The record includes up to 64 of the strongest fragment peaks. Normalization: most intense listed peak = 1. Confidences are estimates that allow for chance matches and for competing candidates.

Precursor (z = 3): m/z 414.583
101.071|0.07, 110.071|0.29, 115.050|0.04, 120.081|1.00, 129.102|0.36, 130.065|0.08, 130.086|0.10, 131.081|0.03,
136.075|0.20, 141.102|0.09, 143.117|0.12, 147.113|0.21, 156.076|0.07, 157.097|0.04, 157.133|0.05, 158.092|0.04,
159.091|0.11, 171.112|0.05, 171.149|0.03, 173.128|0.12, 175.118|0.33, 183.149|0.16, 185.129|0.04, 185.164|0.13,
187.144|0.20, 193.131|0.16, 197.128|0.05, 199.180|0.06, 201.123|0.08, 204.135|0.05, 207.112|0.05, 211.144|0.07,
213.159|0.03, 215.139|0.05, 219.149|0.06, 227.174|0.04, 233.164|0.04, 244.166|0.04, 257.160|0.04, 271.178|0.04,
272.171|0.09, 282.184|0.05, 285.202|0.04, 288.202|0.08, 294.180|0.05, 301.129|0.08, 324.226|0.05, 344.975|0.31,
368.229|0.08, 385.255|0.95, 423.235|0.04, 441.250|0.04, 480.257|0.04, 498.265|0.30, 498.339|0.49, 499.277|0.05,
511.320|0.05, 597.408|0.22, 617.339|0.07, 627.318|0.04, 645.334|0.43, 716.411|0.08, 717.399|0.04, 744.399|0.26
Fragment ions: 175.118 (y1 +R), 288.202 (y2 +I), 385.255 (y3 +P), 193.131 (y3^2), 498.339 (y4 +L), 597.408 (y5 +V), 257.160 (b3 +KGA), 498.265 (b6 +PSG), 645.334 (b7 +F), 744.399 (b8 +V), 158.092 (y1-17), 271.178 (y2-17), 368.229 (y3-17), 120.081 (b3-18^2), 423.235 (b5-18), 480.257 (b6-18), 627.318 (b7-18), 617.339 (a7), 716.411 (a8), 183.149 (internal LP-28), 185.164 (internal VL-28), 211.144 (internal LP), 213.159 (internal VL), 324.226 (internal LPI)
Peptide candidates: {"KGAPSGFVLPIR": "99%"}
Elemental formula: C58H96N16O14; Theoretical neutral mass: 1240.7292 Da; Matched intensity: 59%; Cleavages seen: 7 of 11; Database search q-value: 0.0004

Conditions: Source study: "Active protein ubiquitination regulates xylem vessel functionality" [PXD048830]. Source species: Arabidopsis thaliana. Experimental condition: material: seedling; treatment: dexamethasone (DEX); dose: 10 uM; time: 6 h; medium: Murashige and Skoog medium; extract: ubiquitin remnant (K-ε-GG) peptide immunoprecipitation. The digest was prepared with trypsin. MS/MS on Q Exactive Plus, fragmentation by HCD.